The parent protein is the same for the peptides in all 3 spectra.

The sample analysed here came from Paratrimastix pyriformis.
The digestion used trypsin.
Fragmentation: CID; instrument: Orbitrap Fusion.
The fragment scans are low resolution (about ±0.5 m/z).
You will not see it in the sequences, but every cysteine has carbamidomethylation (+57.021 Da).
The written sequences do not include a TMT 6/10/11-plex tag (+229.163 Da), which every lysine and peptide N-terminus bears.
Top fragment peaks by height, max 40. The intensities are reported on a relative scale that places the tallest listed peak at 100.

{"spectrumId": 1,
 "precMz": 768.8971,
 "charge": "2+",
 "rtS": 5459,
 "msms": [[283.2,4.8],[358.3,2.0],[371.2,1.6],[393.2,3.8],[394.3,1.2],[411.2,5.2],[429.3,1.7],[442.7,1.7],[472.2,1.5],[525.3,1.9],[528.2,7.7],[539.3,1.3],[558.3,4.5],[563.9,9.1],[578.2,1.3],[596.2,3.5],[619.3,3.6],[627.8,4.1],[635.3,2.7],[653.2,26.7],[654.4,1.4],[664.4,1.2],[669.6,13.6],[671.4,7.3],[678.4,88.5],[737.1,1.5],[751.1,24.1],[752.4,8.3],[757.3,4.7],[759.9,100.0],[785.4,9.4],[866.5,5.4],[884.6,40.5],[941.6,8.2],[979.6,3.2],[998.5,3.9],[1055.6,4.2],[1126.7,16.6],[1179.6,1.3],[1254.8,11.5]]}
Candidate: QAELNVGGGAQTY
Confidence: confident, 99%
Ions assigned:
283.2  y2
358.3  b1
393.2  y3-H2O
429.3  b2
539.3  y5
558.3  b3
596.2  y6
635.3  y7-H2O
653.2  y7
671.4  b4
757.3  a5
759.9  parent-H2O++
785.4  b5
884.6  b6
941.6  b7
979.6  y10
998.5  b8
1055.6  b9
1126.7  b10
1254.8  b11

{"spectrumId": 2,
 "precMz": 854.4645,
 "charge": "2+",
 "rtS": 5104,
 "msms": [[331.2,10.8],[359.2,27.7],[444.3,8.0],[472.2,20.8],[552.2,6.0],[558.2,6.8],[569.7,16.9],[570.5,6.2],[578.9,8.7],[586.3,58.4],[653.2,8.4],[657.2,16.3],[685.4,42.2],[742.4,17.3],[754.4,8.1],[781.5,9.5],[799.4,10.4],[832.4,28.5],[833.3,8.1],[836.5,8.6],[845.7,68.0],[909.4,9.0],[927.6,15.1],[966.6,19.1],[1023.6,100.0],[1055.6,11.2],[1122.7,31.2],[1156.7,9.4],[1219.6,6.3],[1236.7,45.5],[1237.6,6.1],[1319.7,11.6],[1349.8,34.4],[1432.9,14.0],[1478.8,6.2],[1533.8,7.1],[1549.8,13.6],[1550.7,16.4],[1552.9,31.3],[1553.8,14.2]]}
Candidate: ELNVGGGAQTYITR
Confidence: confident, 99%
Ions assigned:
331.2  a1
359.2  b1
444.3  a2
472.2  b2
552.2  y4
558.2  a3
586.3  b3
653.2  y5
685.4  b4
742.4  b5
781.5  y6 or b6-H2O
799.4  b6
845.7  parent-H2O++
909.4  y8
927.6  b8
966.6  y9
1023.6  y10
1055.6  b9
1122.7  y11
1156.7  b10
1219.6  y12-NH3
1236.7  y12
1237.6  y12 M+1
1319.7  b11
1349.8  y13
1432.9  b12
1533.8  b13

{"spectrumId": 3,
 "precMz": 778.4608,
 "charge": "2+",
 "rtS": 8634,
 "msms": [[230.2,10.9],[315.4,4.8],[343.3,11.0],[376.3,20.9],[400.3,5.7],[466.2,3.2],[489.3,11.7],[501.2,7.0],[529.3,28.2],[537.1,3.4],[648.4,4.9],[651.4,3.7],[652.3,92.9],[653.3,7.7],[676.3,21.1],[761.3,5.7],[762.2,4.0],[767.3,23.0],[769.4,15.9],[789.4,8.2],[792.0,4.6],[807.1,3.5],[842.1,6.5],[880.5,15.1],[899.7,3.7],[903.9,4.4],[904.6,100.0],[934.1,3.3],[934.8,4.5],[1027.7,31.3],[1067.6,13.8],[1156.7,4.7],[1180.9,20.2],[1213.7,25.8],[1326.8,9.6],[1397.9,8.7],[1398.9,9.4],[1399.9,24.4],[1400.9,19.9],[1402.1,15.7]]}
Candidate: LGEFIDYLK
Confidence: confident, 99%
Ions assigned:
315.4  a1
343.3  b1
376.3  y1
400.3  b2
489.3  y2
501.2  a3
529.3  b3
648.4  a4
652.3  y3
653.3  y3 M+1
676.3  b4
761.3  a5
767.3  y4
769.4  parent-H2O++
789.4  b5
880.5  y5
904.6  b6
1027.7  y6
1067.6  b7
1156.7  y7
1213.7  y8

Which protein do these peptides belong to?
Profilin (PAPYR_7063, A0ABQ8UHU8).

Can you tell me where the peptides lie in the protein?
QAELNVGGGAQTY (55-67), ELNVGGGAQTYITR (57-70), LGEFIDYLK (134-142).

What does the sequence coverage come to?
17% of the protein: 25 of 146 residues.